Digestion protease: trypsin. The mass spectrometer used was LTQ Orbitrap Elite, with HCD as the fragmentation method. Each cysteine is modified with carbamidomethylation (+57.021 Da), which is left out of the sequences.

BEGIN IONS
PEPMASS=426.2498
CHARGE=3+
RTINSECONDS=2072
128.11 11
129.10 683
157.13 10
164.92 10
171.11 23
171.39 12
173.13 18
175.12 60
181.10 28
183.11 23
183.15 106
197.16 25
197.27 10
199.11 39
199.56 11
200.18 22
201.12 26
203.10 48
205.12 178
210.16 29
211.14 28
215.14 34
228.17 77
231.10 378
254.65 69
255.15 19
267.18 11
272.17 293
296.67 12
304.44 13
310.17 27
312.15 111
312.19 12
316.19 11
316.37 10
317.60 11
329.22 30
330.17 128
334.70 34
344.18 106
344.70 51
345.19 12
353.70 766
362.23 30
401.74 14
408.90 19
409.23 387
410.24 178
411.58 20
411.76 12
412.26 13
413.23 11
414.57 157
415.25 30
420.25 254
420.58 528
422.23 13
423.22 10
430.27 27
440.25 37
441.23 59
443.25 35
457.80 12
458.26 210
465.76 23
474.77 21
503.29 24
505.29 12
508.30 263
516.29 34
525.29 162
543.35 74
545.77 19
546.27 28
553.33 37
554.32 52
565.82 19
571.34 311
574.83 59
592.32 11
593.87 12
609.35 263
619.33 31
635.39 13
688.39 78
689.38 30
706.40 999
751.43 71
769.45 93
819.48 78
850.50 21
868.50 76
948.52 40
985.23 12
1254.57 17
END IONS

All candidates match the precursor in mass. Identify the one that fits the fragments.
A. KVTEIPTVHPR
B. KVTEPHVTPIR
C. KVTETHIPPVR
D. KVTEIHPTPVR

A, namely KVTEIPTVHPR.

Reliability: 99%
Peak identities: internal-PT-CO at 171.11, internal-VT-CO at 173.13, y1+ at 175.12, internal-PT-H2O at 181.10, internal-VT-H2O at 183.11, internal-PT at 199.11, a2+ at 200.18, internal-VT at 201.12, internal-TE-CO at 203.10, y3++ at 205.12, b2-H2O+ at 210.16, b2-NH3+ at 211.14, b2+ at 228.17, internal-TE at 231.10, y4++ at 254.65, y2-NH3+ at 255.15, y2+ at 272.17, internal-VTE-H2O at 312.15, b3-NH3+ at 312.19, b3+ at 329.22, internal-VTE at 330.17, b6++ at 334.70, internal-TEI at 344.18, y6-H2O++ at 344.70, y6-NH3++ at 345.19, y6++ at 353.70, y3+ at 409.23, y7++ at 410.24, precursor-H2O+++ at 420.25, precursor-NH3+++ at 420.58, a4+ at 430.27, b4-H2O+ at 440.25, b4-NH3+ at 441.23, internal-VTEI at 443.25, b4+ at 458.26, y8-H2O++ at 465.76, y8++ at 474.77, b9++ at 503.29, y4+ at 508.30, y9-H2O++ at 516.29, y9++ at 525.29, a5+ at 543.35, b5-H2O+ at 553.33, b5-NH3+ at 554.32, y10-H2O++ at 565.82, b5+ at 571.34, y10++ at 574.83, y5-NH3+ at 592.32, y5+ at 609.35, y6-H2O+ at 688.39, y6+ at 706.40, b7-H2O+ at 751.43, b7+ at 769.45, y7+ at 819.48, b8-H2O+ at 850.50, y8+ at 948.52